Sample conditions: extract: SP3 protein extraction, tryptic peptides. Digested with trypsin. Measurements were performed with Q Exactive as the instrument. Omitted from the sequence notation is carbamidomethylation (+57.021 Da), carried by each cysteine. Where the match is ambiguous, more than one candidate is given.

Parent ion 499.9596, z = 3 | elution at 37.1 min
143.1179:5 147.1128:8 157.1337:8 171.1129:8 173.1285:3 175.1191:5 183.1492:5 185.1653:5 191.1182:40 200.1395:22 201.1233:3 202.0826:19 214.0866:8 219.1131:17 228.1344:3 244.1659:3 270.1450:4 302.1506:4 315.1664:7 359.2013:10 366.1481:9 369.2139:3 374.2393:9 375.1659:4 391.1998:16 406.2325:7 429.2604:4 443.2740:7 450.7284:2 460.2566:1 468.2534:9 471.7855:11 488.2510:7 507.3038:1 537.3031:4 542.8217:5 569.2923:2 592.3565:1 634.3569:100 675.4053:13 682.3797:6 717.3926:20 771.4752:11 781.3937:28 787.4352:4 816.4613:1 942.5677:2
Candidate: SNLVAAGPIDTIAKK (0.99)
Mods: none
Chemical formula: C66H116N18O21
Calculated monoisotopic mass: 1496.8562 Da
Precursor mass error: +0.5 ppm
Matched intensity: 16%
Neutral mass: 1496.857 Da
Residues whose order the peaks leave open: S1-N2, P8-I9, D10-K14
Peak labels: 147.11 y1+, 675.41 y6+, 443.27 y8++, 942.57 y9+, 471.79 y9++, 507.30 y10++, 542.82 y11++, 592.36 y12++, 202.08 b2+, 315.17 b3+